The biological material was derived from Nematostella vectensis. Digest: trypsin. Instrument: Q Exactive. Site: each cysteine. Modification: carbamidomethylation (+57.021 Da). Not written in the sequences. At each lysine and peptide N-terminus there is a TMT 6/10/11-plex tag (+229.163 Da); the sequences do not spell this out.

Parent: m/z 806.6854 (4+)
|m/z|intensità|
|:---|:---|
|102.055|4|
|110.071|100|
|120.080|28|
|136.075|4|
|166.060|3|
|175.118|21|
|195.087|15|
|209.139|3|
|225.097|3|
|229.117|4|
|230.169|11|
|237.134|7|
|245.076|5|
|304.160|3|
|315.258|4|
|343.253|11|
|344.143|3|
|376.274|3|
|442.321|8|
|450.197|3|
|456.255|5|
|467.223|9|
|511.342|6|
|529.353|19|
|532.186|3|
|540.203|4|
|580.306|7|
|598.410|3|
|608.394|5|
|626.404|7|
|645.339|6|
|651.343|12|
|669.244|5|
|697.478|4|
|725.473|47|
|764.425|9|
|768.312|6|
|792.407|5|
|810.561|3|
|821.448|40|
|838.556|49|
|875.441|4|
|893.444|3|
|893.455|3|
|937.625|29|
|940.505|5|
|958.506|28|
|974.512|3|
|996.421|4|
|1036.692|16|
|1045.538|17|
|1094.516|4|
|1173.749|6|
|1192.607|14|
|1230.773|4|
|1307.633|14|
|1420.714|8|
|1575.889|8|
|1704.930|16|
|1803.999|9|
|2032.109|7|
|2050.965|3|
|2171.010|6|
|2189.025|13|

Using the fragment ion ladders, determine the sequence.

At charge 4+, a precursor m/z of 806.6854 gives a neutral mass of 3222.712 Da.

We read the y series from the C-terminus, starting from water plus a proton (19.018):
y1 175.118: +156.100 = R
y2 304.160: +129.042 = E
y3 467.223: +163.063 = Y
y4 580.306: +113.083 = L/I
y5 651.343: +71.037 = A
y6 764.425: +113.082 = L/I
y7 821.448: +57.023 = G
y8 958.506: +137.058 = H
y9 1045.538: +87.032 = S
y10 1192.607: +147.069 = F
y11 1307.633: +115.026 = D
y12 1420.714: +113.081 = L/I
y? 2050.965: +630.251 = unidentified residues
End of the y ladder to MH+: 1172.75 = unidentified residues

With a proton (1.007) as the starting point, the b ladder from the N-terminus reads:
b1 343.253: +342.246 = L/I with the terminal +229.16
b2 442.321: +99.068 = V
b3 529.353: +87.032 = S
b4 626.404: +97.051 = P
b5 725.473: +99.069 = V
b6 838.556: +113.083 = L/I
b7 937.625: +99.069 = V
b8 1036.692: +99.067 = V
b9 1173.749: +137.057 = H
b10 1230.773: +57.024 = G
b? 1575.889: +345.116 = unidentified residues
b? 1704.930: +129.041 = E
b? 1803.999: +99.069 = V
b? 2032.109: +228.110 = tentatively D + L/I, or E + V, or M + P, order unknown

That gives LVSPVLVVHG[345.116 Da]EVLDFSHGLALYER; these steps do not settle the rest. Read L as L or I.

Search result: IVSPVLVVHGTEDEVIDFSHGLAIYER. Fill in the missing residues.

Gap 345.116 -> TED (345.117)
The whole peptide comes to 3222.713 Da, against 3222.712 measured.

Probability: 0.99
Ion assignments: 175.118: y1+, 304.160: y2+, 467.223: y3+, 580.306: y4+, 651.343: y5+, 764.425: y6+, 821.448: y7+, 958.506: y8+, 1045.538: y9+, 1192.607: y10+, 1307.633: y11+, 1420.714: y12+, 2050.965: y18+, 1094.516: y19++, 343.253: b1+, 442.321: b2+, 529.353: b3+, 626.404: b4+, 725.473: b5+, 838.556: b6+, 937.625: b7+, 1036.692: b8+, 1173.749: b9+, 1230.773: b10+, 1575.889: b13+, 1704.930: b14+, 1803.999: b15+, 2032.109: b17+, 450.197: y3-NH3+, 940.505: y8-H2O+, 2171.010: y19-NH3+, 511.342: b3-H2O+, 608.394: b4-H2O+, 315.258: a1+, 598.410: a4+, 697.478: a5+, 810.561: a6+, 195.087: int(HG), 209.139: int(VH-CO), 225.097: int(SH), 229.117: int(EV), 237.134: int(VH), 245.076: int(ED), 344.143: int(DEV), 102.055: imm E, 110.071: imm H, 120.080: imm F, 136.075: imm Y, 230.169: tag ion